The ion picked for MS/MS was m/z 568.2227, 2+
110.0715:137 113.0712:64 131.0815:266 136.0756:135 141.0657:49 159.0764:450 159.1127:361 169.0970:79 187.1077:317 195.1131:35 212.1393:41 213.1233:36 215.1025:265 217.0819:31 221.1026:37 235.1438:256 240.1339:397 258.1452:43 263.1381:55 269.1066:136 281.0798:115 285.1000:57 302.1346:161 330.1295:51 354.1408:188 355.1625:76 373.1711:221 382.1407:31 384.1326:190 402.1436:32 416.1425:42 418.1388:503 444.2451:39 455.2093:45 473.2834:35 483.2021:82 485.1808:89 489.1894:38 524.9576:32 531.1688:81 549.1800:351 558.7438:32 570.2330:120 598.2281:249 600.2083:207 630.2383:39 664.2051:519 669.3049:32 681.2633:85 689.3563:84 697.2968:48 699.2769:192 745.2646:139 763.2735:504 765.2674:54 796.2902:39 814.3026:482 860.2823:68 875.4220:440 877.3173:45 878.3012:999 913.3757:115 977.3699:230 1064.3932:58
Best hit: ASVDVDMHM(ox)D
How sure: highly likely, 95%
Calculated mass: 1134.4322 Da | Mass error: -1.2 ppm | Backbone bonds with an ion: 8 of 9 | Organism: Homo sapiens | Precursor neutral mass: 1134.431 Da | Residues the ladder does not order: M9-D10
Peak assignments: 110.0715 -> immonium H | 131.0815 -> a2 | 141.0657 -> b2-H2O | 159.0764 -> b2 | 159.1127 -> int. SV-CO | 169.0970 -> int. SV-H2O | 187.1077 -> int. SV | 215.1025 -> int. VD | 217.0819 -> y2-CH4SO | 240.1339 -> b3-H2O | 258.1452 -> b3 | 269.1066 -> int. MH | 281.0798 -> y2 | 285.1000 -> int. HM(ox) | 302.1346 -> int. SVD | 330.1295 -> int. DVD | 354.1408 -> y3-CH4SO | 355.1625 -> b4-H2O | 373.1711 -> b4 | 382.1407 -> y6^2+ | 384.1326 -> int. DMH | 416.1425 -> int. MHM(ox) | 418.1388 -> y3 | 483.2021 -> int. VDMH | 485.1808 -> y4-CH4SO | 489.1894 -> y8^2+ | 531.1688 -> y4-H2O | 549.1800 -> y4 | 600.2083 -> y5-CH4SO | 664.2051 -> y5 | 699.2769 -> y6-CH4SO | 745.2646 -> y6-H2O | 763.2735 -> y6 | 814.3026 -> y7-CH4SO | 860.2823 -> y7-H2O | 878.3012 -> y7 | 913.3757 -> y8-CH4SO | 977.3699 -> y8 | 1064.3932 -> y9

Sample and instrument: The biological source of the sample is Homo sapiens. Fragmentation used: HCD.